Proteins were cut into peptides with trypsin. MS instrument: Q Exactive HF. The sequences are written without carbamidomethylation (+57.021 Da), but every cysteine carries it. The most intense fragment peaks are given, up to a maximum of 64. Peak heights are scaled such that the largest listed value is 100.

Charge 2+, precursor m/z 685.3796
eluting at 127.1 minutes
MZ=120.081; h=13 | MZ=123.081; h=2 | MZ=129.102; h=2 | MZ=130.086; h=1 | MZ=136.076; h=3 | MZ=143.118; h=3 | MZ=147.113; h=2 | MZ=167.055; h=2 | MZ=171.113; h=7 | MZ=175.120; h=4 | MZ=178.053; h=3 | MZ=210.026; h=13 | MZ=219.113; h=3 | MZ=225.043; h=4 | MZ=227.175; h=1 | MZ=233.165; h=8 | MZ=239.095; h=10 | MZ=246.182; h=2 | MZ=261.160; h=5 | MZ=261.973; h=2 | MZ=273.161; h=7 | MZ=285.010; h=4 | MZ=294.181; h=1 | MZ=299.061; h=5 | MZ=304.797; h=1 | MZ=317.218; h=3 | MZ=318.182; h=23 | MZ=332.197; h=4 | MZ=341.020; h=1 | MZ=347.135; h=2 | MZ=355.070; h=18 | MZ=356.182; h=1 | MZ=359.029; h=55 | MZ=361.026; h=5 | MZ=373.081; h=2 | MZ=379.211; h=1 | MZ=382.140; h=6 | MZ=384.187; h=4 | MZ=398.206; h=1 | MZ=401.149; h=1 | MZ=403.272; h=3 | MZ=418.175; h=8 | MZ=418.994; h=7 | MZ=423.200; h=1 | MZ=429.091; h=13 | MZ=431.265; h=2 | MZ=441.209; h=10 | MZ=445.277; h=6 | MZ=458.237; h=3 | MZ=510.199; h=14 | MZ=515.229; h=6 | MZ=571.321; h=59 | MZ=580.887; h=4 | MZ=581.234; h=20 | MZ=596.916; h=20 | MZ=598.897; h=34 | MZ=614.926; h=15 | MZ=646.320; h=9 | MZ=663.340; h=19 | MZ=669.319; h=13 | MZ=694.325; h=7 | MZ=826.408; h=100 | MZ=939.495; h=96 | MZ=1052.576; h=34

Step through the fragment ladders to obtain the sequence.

Taking the precursor at m/z 685.3796 with its charge of 2+, we get a neutral mass of 1368.745 Da.

y ladder (C-terminus first), start = water + proton (19.018):
y1 147.113: +128.095 = K
y2 246.182: +99.069 = V
y3 317.218: +71.036 = A
y4 445.277: +128.059 = Q
y? 663.340: +218.063 = perhaps A + M(+15.99), or M + S (order unknown)
y? 826.408: +163.068 = Y
y? 939.495: +113.087 = L/I
y? 1052.576: +113.081 = L/I
MH+ minus the last y ion: 317.18 = a stretch that the mass alone does not identify

With a proton (1.007) as the starting point, the b ladder from the N-terminus reads:
b2 171.113: +170.106 = perhaps A + V, or G + L/I (order unknown)
b3 318.182: +147.069 = F
b4 431.265: +113.083 = L/I

Result: <gap 170.106>FLLY<gap 218.063>QAVK, incomplete where a mass is shown. Each L may be isoleucine.

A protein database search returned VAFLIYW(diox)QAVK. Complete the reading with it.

170.106 Da is VA, whose residues add up to 170.106.
218.063 Da is W(diox), whose residues add up to 218.069.
Its calculated mass is 1368.744 Da, and the precursor gives 1368.745.

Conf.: 90%
Peak assignments: 826.41 y6, 939.50 y7, 1052.58 y8, 318.18 b3, 581.23 internal-YW(diox)QA, 663.34 y5, 510.20 internal-YW(diox)Q, 120.08 immonium F, 646.32 y5-NH3, 233.17 internal-FL-CO, 418.18 internal-W(diox)QA, 171.11 b2, 445.28 y4, 382.14 internal-YW(diox), 261.16 internal-FL, 332.20 internal-AFL, 317.22 y3, 143.12 a2, 403.27 a4, 219.11 internal-AF, 136.08 immonium Y, 431.27 b4, 147.11 y1, 246.18 y2, 347.14 internal-W(diox)Q, 129.10 y1-H2O, 227.18 internal-LI, 130.09 y1-NH3